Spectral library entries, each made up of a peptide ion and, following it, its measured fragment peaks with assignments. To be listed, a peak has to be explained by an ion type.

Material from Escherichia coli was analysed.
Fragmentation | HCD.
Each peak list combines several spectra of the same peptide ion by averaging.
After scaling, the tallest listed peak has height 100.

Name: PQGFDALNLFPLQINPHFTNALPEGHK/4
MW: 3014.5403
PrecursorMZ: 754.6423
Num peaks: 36
101.071 8 immonium Q
110.072 12 immonium H
120.081 100 immonium F
129.102 26 y1-18
130.086 8 y1-17
147.113 7 y1
226.119 7 b2
284.172 4 y2
339.203 28 int(PLQ)
341.188 8 y3
430.211 4 b4
545.234 13 b5
549.292 3 y5-18
567.287 39 y5
616.271 22 b6
638.339 8 y17^3
680.373 7 y6
729.359 14 b7
731.370 4 y13^2
751.404 4 y7
826.372 18 b8-17
843.405 51 b8
848.425 4 y8-17
865.457 12 y8
908.473 4 y16^2
938.491 7 b9-18
939.459 8 b9-17
948.495 14 y9-18
956.489 23 b9
957.005 60 y17^2
966.494 10 y9
1030.541 4 y18^2
1031.034 8 y18^2 isotope
1113.556 7 y10
1250.635 7 y11
1347.690 27 y12
Assignment confidence: confident, 99%

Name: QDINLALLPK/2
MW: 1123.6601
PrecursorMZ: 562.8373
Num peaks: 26
129.103 37 y1-18
130.087 16 y1-17
147.113 35 y1
183.150 7 int(LP-28)
211.145 5 int(LP)
216.098 10 a2
226.083 13 b2-18
226.155 19 y2-18
227.066 9 b2-17
244.093 17 b2
244.166 100 y2
299.172 19 int(NLA)
340.151 7 b3-17
357.251 13 y3
453.211 6 b4-18
454.194 9 b4-17
470.334 5 y4
541.372 13 y5
553.830 5 p-18^2
566.293 9 b5-18
567.282 15 b5-17
637.331 21 b6-18
638.324 8 b6-18 isotope
654.458 5 y6
750.412 17 b7-18
768.499 8 y7
Assignment confidence: confident, 99%

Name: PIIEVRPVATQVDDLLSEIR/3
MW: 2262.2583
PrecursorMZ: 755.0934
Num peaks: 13
101.071 10 immonium Q
175.119 20 y1
183.149 100 a2
211.144 59 b2
504.280 17 y4
617.364 18 y5
905.999 23 y16^2
960.499 34 y8
970.526 25 y17^2
1027.065 86 y18^2
1059.571 18 y9
1083.606 23 y19^2
1204.706 9 b11
Assignment confidence: confident, 99%